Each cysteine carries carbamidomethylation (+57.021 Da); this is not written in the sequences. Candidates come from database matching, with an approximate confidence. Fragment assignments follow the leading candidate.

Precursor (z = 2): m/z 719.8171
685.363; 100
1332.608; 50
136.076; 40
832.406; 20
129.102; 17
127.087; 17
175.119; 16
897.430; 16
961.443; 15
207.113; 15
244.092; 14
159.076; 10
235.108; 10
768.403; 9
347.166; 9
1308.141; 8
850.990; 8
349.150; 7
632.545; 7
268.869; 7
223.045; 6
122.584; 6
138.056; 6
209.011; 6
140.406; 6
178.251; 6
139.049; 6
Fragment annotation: 175.119: y1 +R, 347.166: y3 +GD, 685.363: y7, 961.443: y9 +EM(ox), 235.108: b2 +YA, 349.150: b3 +N, 768.403: y8-CH4SO, 207.113: a2, 244.092: int(NE), 136.076: imm(Y)
Peptide call: YANEEM(ox)PAGLGDR (high)
Mods: oxidation on M6
Elemental formula: C59H91N17O23S
Theoretical neutral mass: 1437.6194 Da
Mass error: +0.1 ppm
Source protein: Uncharacterized protein (SAMN05444388_103401, A0A1M5LAX0)
Protein positions: 61-73
Species: Flavobacterium johnsoniae
Neutral mass: 1437.620 Da
Residues whose order the peaks leave open: Y1-A2, E5-M6, P7-L10, G11-D12

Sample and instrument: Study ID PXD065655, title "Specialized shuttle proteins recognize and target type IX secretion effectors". Sampled organism(s): Flavobacterium johnsoniae. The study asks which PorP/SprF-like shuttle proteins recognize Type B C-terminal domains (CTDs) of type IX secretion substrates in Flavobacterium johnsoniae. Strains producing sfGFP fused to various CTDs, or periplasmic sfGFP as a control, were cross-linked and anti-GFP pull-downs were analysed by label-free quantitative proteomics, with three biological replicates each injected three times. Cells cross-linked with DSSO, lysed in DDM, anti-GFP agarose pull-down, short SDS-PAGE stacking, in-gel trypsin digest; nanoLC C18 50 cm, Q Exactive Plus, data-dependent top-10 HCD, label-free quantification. Conditions of this sample: strain: CJ1827 (streptomycin-resistant derivative of ATCC 17061); material: cell lysate; medium: Casitone Yeast Extract (CYE); extract: anti-GFP co-immunoprecipitation after DSSO cross-linking. The peptides come from proteins digested with trypsin. For these measurements the instrument was Q Exactive Plus. Fragments with a clear isotope pattern were recalculated as singly charged ions.